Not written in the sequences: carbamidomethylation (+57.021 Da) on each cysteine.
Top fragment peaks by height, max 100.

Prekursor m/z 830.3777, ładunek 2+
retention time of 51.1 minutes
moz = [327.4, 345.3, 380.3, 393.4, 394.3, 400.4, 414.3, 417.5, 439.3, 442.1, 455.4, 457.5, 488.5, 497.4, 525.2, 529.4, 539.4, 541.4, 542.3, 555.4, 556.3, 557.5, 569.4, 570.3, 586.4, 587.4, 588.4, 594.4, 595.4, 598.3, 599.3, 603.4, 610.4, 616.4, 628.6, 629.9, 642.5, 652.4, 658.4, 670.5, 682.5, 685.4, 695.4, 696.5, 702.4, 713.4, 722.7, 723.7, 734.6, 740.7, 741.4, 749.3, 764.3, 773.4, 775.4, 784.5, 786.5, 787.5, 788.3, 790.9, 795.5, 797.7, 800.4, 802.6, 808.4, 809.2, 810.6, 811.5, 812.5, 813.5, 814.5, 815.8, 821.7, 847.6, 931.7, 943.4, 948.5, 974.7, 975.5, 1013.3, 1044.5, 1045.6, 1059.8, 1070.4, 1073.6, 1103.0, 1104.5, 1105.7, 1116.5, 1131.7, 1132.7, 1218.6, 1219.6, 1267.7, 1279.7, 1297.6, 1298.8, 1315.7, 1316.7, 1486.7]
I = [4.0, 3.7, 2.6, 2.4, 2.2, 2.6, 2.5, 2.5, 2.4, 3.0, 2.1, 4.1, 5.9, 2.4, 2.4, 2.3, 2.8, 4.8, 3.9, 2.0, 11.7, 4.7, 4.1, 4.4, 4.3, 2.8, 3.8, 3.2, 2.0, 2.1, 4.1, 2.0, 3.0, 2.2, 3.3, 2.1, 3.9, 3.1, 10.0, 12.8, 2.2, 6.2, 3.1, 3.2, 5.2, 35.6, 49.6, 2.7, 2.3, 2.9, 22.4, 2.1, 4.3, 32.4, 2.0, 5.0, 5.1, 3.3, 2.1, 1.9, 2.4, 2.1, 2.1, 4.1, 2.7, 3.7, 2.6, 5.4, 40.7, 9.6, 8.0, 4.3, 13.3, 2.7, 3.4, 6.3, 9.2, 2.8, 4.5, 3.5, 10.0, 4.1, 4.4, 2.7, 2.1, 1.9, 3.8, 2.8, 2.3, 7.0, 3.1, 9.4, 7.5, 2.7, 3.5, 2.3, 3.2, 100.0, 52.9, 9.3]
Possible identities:
  TDKPSSTEEEYFAR: high
Modified residues: none; Calculated monoisotopic mass: 1658.7424 Da; Explained intensity: 52%; Bond coverage: 10 of 13
Interpreted peaks: 345.3 [b3], 393.4 [y3], 414.3 [a4], 529.4 [b5], 539.4 [y4-NH3], 556.3 [y4], 557.5 [y4+i], 588.4 [a6], 598.3 [b6-H2O], 599.3 [b6-NH3], 616.4 [b6], 658.4 [y11^2], 685.4 [y5], 713.4 [y12-H2O^2], 722.7 [y12^2], 814.5 [y6], 821.7 [precursor-H2O^2], 943.4 [y7], 975.5 [b9], 1044.5 [y8], 1045.6 [y8+i], 1104.5 [b10], 1218.6 [y10], 1219.6 [y10+i], 1267.7 [b11], 1297.6 [y11-H2O], 1315.7 [y11], 1316.7 [y11+i]

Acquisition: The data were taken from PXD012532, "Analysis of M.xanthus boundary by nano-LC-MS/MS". Sample organism: Myxococcus xanthus DK 1622. Digestion of the proteins employed trypsin. Tandem mass spectra were obtained on LTQ Orbitrap Velos by means of CID fragmentation. Expect fragment mass errors of up to 0.5 m/z.